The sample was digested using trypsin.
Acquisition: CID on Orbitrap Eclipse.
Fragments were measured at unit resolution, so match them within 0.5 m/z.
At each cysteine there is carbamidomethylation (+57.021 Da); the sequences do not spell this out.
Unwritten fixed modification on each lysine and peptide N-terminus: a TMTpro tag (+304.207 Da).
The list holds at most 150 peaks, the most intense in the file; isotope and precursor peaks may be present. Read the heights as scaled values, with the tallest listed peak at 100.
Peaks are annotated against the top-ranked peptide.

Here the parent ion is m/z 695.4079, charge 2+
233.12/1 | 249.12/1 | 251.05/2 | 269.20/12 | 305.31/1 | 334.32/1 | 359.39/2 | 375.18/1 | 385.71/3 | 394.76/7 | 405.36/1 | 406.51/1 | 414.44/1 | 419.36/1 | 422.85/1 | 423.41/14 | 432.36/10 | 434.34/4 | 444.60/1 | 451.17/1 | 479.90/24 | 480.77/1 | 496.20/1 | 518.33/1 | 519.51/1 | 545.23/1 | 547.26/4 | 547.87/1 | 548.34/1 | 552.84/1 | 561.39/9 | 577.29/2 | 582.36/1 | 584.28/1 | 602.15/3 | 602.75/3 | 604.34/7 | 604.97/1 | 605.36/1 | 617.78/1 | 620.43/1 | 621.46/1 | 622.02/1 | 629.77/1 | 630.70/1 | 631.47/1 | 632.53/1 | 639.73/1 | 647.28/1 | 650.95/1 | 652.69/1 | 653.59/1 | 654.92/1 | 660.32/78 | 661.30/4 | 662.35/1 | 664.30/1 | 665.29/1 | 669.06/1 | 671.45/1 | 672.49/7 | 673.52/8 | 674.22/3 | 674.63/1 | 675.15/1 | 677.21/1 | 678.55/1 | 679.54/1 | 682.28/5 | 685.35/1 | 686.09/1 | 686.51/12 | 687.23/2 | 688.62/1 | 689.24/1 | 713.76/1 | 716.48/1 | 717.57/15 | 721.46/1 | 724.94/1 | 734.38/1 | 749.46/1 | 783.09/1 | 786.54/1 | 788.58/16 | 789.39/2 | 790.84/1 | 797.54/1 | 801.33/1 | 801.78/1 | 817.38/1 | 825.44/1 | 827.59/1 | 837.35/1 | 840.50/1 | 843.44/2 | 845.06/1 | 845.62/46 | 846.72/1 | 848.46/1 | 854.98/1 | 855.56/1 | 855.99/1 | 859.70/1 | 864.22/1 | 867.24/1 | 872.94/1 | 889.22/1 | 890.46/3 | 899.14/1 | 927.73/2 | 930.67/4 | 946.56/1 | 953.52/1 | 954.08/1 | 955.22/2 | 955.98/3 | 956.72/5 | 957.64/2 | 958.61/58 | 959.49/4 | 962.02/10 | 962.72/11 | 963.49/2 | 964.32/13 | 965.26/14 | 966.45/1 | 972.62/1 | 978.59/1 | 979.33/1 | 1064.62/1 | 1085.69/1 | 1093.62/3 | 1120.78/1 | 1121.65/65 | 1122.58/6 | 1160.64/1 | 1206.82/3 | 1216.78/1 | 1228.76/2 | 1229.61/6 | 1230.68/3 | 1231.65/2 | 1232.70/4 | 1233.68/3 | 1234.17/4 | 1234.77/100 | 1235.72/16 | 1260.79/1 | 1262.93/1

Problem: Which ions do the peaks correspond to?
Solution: 269.20 y(2) | 432.36 y(3) | 434.34 b(1) | 547.26 b(2) | 604.34 b(3) | 673.52 y(6) | 686.51 p-H2O²⁺ | 717.57 b(4) | 788.58 b(5) | 789.39 b(5) iso1 | 845.62 b(6) | 846.72 b(6) iso1 | 930.67 a(7) | 956.72 y(9) | 957.64 y(9) iso1 | 958.61 b(7) | 959.49 b(7) iso1 | 1121.65 b(8) | 1122.58 b(8) iso1 | 1206.82 a(9) | 1234.77 b(9) | 1235.72 b(9) iso1

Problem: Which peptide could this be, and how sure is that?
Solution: {"ELGIAGLYLH": "very high, 99%"}

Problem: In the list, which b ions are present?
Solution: b1, b2, b3, b4, b5, b6, b7, b8 and b9.

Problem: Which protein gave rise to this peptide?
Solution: Isoform 4 of Microtubule-associated protein 4 (Map4, P27546-4), residues 409 to 418; it is shared, with other genes numbering 1.

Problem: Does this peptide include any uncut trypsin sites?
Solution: It has none.